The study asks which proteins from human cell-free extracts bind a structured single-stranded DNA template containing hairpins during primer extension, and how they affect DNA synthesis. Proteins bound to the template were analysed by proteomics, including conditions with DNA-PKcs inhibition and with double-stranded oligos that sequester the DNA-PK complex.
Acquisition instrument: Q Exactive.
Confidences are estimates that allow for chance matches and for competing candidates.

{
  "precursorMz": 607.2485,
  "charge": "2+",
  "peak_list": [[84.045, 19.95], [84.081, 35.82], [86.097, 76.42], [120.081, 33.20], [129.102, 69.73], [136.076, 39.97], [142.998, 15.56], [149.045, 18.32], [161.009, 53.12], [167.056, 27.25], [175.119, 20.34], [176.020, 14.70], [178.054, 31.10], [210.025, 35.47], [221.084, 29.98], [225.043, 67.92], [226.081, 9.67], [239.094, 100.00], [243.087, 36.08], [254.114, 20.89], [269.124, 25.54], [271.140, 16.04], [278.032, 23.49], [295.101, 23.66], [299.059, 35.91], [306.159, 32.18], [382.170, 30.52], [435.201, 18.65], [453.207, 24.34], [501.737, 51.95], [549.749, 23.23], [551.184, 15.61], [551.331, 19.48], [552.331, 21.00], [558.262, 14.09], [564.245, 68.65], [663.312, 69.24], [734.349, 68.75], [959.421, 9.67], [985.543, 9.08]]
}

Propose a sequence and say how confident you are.
1. [+42.0106]-AAS[+79.9663]QAVEEMR | 0.99

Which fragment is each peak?
ion	m/z
y5	663.312
y6	734.349
y4	564.245
y9-H3PO4²⁺	501.737
y2	306.159
b4-H3PO4	382.170
b5-H3PO4	453.207
b3-H3PO4	254.114
y1	175.119
immonium E-H2O	84.045
y3	435.201
b5	551.184
parent-H3PO4²⁺	558.262

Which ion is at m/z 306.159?
m/z 306.159 is identified as y2, representing the last 2 residues (MR), charge 1+.

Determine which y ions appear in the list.
y1, y2, y3, y4, y5 and y6.

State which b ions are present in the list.
b5.

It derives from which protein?
DNA-directed RNA polymerases I and III subunit RPAC1 (POLR1C, O15160), residues 2 to 11.